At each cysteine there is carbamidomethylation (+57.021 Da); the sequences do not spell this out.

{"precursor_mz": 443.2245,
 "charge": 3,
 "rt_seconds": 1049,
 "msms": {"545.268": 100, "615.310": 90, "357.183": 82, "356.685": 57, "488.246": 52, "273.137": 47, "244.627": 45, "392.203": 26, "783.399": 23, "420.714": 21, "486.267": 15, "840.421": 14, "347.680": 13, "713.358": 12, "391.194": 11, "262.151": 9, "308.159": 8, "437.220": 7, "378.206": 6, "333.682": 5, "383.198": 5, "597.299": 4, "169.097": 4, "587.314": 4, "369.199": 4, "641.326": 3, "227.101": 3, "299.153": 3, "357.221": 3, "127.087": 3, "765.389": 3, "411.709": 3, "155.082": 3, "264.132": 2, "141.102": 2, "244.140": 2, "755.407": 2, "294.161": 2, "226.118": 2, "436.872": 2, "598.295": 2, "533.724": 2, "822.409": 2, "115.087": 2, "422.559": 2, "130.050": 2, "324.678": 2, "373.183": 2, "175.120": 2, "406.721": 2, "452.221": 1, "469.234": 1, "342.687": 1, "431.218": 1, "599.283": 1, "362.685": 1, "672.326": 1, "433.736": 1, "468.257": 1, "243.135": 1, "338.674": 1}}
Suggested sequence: SRLEEPAGPESR, probability 99%
Molecular formula: C54H90N18O21; Bond coverage: 10 of 11; Measured neutral mass: 1326.652 Da
Marked peaks: y1 (175.120), y2 (262.151), y3 (391.194), y4 (488.246), y4++ (244.627), y5 (545.268), y5++ (273.137), y7 (713.358), y7++ (357.183), b2 (244.140), b3 (357.221), b4 (486.267), b5 (615.310), b5++ (308.159), b6++ (356.685), b7 (783.399), b7++ (392.203), b8 (840.421), b8++ (420.714), y3-H2O (373.183), y5-H2O++ (264.132), y6-NH3 (599.283), b4-H2O (468.257), b5-H2O (597.299), b5-H2O++ (299.153), b6-H2O++ (347.680), b7-H2O (765.389), b7-H2O++ (383.198), b8-H2O (822.409), b8-H2O++ (411.709), a5 (587.314), a7 (755.407), precursor-H2O+++ (437.220), GP-CO internal (127.087), PA-CO internal (141.102), GP internal (155.082), PA internal (169.097), PAG internal (226.118), EP internal (227.101), LE internal (243.135)

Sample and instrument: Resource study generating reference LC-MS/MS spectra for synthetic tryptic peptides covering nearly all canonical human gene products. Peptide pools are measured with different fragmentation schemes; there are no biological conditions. The sample: run type: standard. Peptide fragmentation: HCD. These are synthetic peptides, not a digest.